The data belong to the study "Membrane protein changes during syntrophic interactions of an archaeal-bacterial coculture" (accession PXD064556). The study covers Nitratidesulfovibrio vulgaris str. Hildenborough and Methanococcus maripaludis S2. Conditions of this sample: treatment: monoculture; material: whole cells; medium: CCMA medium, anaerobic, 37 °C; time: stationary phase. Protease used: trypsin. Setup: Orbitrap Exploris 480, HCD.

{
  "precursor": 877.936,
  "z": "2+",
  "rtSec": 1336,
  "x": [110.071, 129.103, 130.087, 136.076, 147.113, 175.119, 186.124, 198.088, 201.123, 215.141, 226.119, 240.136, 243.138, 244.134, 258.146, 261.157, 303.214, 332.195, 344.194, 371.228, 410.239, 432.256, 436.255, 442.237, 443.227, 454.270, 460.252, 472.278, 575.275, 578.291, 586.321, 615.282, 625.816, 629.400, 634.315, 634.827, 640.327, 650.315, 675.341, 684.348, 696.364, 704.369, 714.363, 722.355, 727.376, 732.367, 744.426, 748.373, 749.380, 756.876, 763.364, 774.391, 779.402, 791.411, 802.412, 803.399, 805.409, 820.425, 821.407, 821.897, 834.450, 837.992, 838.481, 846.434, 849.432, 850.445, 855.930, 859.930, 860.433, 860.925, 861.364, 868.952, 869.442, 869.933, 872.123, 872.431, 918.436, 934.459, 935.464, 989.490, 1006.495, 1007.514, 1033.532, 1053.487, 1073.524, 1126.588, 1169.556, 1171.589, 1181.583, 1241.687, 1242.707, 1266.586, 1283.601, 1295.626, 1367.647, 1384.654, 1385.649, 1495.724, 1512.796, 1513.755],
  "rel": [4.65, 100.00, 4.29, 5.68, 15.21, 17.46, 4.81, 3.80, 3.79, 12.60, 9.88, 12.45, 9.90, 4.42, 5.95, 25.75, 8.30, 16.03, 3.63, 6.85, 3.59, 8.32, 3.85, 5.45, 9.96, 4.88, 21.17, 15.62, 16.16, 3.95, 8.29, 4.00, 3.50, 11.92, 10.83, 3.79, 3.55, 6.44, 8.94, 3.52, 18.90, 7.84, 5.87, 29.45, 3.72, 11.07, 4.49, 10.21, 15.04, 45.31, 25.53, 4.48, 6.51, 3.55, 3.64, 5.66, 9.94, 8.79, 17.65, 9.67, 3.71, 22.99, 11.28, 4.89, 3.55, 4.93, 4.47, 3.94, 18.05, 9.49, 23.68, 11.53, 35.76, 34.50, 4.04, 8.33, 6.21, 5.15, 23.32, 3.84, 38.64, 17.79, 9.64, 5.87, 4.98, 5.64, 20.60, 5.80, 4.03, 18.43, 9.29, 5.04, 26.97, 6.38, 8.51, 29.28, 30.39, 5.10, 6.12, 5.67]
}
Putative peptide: LEKTNYANVFDQANK 90%
Chemical formula: C77H119N21O26
Calculated monoisotopic mass: 1753.8635 Da
Backbone bonds with an ion: 13 of 14
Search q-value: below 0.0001
Protein match: Small ribosomal subunit protein eS8 (rps8e, P61300)
Measured neutral mass: 1753.857 Da
Stretches of unproven order: L1-E2
Fragment ions: 129.103 [y1-H2O] | 130.087 [y1-NH3] | 136.076 [imm Y] | 147.113 [y1] | 215.141 [a2] | 240.136 [EK-H2O internal] | 243.138 [b2] | 244.134 [y2-NH3] | 258.146 [EK internal] | 261.157 [y2] | 332.195 [y3] | 344.194 [KTN internal] | 371.228 [b3] | 443.227 [y4-NH3] | 454.270 [b4-H2O] | 460.252 [y4] | 472.278 [b4] | 575.275 [y5] | 586.321 [b5] | 722.355 [y6] | 732.367 [b6-NH3] | 748.373 [y13-NH3²⁺] | 749.380 [b6] | 756.876 [y13²⁺] | 802.412 [b7-H2O] | 803.399 [b7-NH3] | 820.425 [b7] | 821.407 [y7] | 869.442 [precursor-NH3²⁺] | 918.436 [y8-NH3] | 934.459 [b8] | 935.464 [y8] | 1006.495 [y9] | 1033.532 [b9] | 1169.556 [y10] | 1266.586 [y11-NH3] | 1283.601 [y11] | 1295.626 [b11] | 1367.647 [y12-NH3] | 1384.654 [y12] | 1385.649 [y12 isotope] | 1495.724 [y13-NH3]